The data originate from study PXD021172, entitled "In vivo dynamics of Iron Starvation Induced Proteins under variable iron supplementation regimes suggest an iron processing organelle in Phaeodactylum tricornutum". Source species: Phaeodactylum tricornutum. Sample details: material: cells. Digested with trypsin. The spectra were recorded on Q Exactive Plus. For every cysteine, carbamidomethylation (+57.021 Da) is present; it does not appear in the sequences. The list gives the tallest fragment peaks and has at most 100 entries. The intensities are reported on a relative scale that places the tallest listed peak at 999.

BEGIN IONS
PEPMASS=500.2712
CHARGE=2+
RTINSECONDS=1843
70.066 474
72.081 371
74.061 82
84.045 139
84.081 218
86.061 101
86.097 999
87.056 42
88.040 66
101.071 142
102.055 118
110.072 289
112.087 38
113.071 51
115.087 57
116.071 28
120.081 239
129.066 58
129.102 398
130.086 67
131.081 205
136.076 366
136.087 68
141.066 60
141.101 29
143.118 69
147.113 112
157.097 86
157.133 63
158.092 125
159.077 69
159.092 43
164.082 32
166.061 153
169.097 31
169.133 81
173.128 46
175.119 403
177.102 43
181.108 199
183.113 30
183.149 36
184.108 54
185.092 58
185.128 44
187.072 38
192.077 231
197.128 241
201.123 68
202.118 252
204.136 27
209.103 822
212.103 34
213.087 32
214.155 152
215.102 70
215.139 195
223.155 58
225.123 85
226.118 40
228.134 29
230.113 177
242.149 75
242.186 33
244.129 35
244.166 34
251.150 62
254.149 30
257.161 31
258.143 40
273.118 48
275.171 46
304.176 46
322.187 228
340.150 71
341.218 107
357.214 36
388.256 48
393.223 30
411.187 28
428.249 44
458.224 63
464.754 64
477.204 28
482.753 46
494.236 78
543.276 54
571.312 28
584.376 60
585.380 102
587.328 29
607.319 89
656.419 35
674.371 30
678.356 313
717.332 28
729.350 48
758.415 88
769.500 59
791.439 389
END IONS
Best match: AHLALGFDR 99%
Modifications: none | Monoisotopic mass: 998.5298 Da | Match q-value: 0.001 | Source protein: Long-chain acyl-CoA synthetase 4 (U5TS58) | Residues: 377-385 | Protein's organism: Phaeodactylum tricornutum | Observed mass: 998.528 Da | Order not shown by the fragments: G6-D8
Annotated peaks: immonium L/I 86.097, immonium D 88.040, immonium H 110.072, immonium R-NH3 112.087, immonium F 120.081, y1-NH3 158.092, y1 175.119, a2 181.108, b2 209.103, int(ALG) 242.149, y2-NH3 273.118, b3-H2O 304.176, b3 322.187, b4 393.223, y8^2 464.754, y4-NH3 477.204, y4 494.236, y5 607.319, y6 678.356, y7 791.439